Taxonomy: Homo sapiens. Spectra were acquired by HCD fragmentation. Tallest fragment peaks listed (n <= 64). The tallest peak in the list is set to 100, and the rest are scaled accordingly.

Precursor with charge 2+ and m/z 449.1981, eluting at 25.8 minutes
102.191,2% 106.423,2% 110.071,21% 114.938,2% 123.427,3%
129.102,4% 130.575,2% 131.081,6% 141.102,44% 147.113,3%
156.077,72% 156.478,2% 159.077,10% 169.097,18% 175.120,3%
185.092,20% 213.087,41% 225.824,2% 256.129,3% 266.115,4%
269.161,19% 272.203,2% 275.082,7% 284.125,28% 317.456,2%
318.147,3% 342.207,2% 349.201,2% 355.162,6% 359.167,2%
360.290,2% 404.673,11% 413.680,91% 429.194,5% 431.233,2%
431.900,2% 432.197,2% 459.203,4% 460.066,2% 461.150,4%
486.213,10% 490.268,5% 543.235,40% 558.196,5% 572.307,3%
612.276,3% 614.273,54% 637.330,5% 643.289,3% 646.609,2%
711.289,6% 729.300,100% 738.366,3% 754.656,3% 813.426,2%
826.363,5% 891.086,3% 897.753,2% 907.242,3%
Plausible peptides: {"APDAGGC[+57.0215]LH": "99%"}
Mods: carbamidomethylation on C7
Calculated monoisotopic mass: 896.3811 Da
Explained intensity: 84%
Ion assignments: H immonium at 110.071; a2 at 141.102; y1 at 156.077; b2 at 169.097; int PD-28 at 185.092; int PD at 213.087; a3 at 256.129; b3-18 at 266.115; y2 at 269.161; int GGC[+57.0215] at 275.082; b3 at 284.125; b4 at 355.162; y8-18^2 at 404.673; y8^2 at 413.680; y3 at 429.194; y4 at 486.213; y5 at 543.235; int PDAGGC[+57.0215] at 558.196; y6 at 614.273; y7-18 at 711.289; y7 at 729.300